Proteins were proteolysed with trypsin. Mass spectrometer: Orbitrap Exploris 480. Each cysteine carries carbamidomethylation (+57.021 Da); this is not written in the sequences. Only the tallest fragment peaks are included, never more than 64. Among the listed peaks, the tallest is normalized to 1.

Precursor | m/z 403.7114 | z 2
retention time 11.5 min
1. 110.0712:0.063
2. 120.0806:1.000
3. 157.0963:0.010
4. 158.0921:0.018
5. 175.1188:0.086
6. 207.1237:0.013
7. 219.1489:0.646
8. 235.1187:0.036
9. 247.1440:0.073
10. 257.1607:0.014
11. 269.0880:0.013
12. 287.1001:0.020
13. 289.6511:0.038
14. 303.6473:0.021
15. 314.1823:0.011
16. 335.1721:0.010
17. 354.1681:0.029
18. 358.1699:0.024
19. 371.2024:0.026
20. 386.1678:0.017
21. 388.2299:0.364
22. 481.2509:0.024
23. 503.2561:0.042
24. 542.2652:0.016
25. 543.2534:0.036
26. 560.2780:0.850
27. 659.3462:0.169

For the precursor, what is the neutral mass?
Mass (neutral) 805.408 Da, computed as (m/z − 1.00728) × 2.

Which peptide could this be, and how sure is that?
FVGDGGVR
Conf.: 99%

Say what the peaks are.
immonium F 120.0806, internal VG 157.0963, y1-NH3 158.0921, y1 175.1188, a2 219.1489, b2 247.1440, y2-NH3 257.1607, internal GDGG 287.1001, y3-NH3 314.1823, y4-NH3 371.2024, y4 388.2299, y5 503.2561, y6-H2O 542.2652, y6-NH3 543.2534, y6 560.2780, y7 659.3462

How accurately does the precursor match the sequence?
The computed m/z is 403.7114; the error is therefore 0.0 ppm.

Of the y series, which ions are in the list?
y1, y4, y5, y6 and y7.

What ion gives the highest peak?
The ion immonium F gives the peak at m/z 120.0806; it corresponds to the immonium ion of phenylalanine.